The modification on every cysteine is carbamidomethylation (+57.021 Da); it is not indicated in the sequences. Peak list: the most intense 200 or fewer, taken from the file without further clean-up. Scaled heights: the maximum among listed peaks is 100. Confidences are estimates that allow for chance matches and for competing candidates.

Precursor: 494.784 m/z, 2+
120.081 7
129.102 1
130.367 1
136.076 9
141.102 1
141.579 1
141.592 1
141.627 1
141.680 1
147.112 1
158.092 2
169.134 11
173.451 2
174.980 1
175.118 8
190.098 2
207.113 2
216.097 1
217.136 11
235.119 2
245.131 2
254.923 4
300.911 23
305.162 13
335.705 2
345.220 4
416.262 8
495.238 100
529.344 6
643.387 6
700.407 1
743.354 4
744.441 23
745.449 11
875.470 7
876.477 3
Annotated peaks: 175.118 = y1, 345.220 = y3, 416.262 = y4, 529.344 = y5, 643.387 = y6, 744.441 = y7, 875.470 = y8, 245.131 = b2, 158.092 = y1-NH3, 217.136 = a2, 216.097 = int(TN), 745.449 = y7+i, 876.477 = y8+i
Rank 1: LMTNLALGR
Chance of being right: 0.99
Molecular formula: C42H77N13O12S
Intensity explained: 32%
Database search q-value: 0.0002
Protein match: Cytoplasmic tRNA 2-thiolation protein 2 (CTU2, Q2VPK5)
Organism: Homo sapiens

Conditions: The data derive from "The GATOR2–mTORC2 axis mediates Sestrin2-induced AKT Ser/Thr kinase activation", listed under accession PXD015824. Sampled organism(s): Homo sapiens. Sample conditions: strain: HepG2; material: cell lysate; extract: anti-Flag pull-down; time: 24 h after adenovirus. Proteolysis: trypsin. The peptide ions were fragmented by HCD; the mass spectrometer was Orbitrap Fusion.